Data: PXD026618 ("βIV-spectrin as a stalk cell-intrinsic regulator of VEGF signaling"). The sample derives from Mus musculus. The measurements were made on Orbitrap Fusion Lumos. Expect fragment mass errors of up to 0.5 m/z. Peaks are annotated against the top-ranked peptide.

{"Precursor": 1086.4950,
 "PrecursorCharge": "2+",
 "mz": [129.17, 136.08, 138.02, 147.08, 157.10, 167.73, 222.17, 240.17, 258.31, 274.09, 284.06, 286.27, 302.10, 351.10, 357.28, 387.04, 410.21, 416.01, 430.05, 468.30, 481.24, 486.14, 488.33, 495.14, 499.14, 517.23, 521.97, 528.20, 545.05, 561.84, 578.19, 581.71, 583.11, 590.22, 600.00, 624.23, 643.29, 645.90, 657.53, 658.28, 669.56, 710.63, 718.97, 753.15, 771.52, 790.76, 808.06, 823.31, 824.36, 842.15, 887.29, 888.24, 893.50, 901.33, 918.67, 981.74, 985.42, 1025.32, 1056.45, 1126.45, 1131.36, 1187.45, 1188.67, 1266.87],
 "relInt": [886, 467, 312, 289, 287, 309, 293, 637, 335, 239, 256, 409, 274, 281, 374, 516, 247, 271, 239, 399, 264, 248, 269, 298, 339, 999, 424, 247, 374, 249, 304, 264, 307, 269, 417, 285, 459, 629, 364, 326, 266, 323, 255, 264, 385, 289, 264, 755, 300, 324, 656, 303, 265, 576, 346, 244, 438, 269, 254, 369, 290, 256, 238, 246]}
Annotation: 147.08 [y1 +K], 517.23 [y5], 1187.45 [y11], 893.50 [y17++], 258.31 [b2 +EK], 387.04 [b3 +E], 486.14 [b4 +V], 658.28 [b6 +DG], 771.52 [b7 +L], 129.17 [y1-H2O], 643.29 [y7-H3PO4], 887.29 [y9-H3PO4], 240.17 [b2-H2O], 468.30 [b4-H2O], 985.42 [y9 or b9]
Peptide call: EKEVDGLLTSDPM[Oxidation]GS[Phospho]PVSSK
Match probability: 0.90
Modified residues: oxidation on M13 and phosphorylation on S15
Mass error: +2.3 ppm
Matched intensity: 31%
Bonds covered: 8 of 19
Source protein: Ataxin-2-like protein (Atxn2l, Q7TQH0)
Position in protein: 583-602
Species: Mus musculus
Neutral mass: 2170.975 Da